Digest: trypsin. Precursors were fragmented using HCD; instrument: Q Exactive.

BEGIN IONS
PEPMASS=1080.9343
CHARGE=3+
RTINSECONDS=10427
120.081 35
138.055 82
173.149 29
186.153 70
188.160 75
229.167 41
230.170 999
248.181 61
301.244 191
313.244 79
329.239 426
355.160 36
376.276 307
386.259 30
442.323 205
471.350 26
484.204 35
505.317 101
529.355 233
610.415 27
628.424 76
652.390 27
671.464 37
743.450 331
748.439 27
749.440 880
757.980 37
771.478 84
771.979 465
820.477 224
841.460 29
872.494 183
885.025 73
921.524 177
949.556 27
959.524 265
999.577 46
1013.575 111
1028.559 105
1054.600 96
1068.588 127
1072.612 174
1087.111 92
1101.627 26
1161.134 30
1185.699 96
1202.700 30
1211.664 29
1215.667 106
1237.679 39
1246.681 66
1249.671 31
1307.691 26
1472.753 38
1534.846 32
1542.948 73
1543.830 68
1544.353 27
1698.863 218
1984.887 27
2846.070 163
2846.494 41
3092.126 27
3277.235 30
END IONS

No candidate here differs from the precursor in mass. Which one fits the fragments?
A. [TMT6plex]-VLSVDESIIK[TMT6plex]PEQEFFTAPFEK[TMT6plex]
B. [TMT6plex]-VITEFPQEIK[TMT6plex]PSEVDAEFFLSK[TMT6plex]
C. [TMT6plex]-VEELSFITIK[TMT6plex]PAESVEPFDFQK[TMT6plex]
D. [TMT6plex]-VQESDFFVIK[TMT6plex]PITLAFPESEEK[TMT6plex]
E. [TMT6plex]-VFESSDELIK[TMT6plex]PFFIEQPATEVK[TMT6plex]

A, i.e. [TMT6plex]-VLSVDESIIK[TMT6plex]PEQEFFTAPFEK[TMT6plex]. Matched b and y ions stand at 27 for A, 5 for B, 2 for C, 3 for D and 3 for E.

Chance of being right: 0.99
Peak annotations: F immonium at 120.081, intact tag at 230.170, a1 at 301.244, b1 at 329.239, int. PEQ at 355.160, y1 at 376.276, b2 at 442.323, int. IK[TMT6plex] at 471.350, int. PEQE at 484.204, y2 at 505.317, b3 at 529.355, b4-H2O at 610.415, b4 at 628.424, y3 at 652.390, int. SIIK[TMT6plex] at 671.464, b5 at 743.450, y4 at 749.440, b10^2 at 771.979, y5 at 820.477, b6 at 872.494, b12^2 at 885.025, y6 at 921.524, b7 at 959.524, b14^2 at 1013.575, y13^2 at 1028.559, b8-H2O at 1054.600, y7 at 1068.588, b8 at 1072.612, b15^2 at 1087.111, b9 at 1185.699, y8 at 1215.667, b18-H2O^2 at 1237.679, b18^2 at 1246.681, y17^2 at 1249.671, y10 at 1472.753, b10 at 1542.948, y12 at 1698.863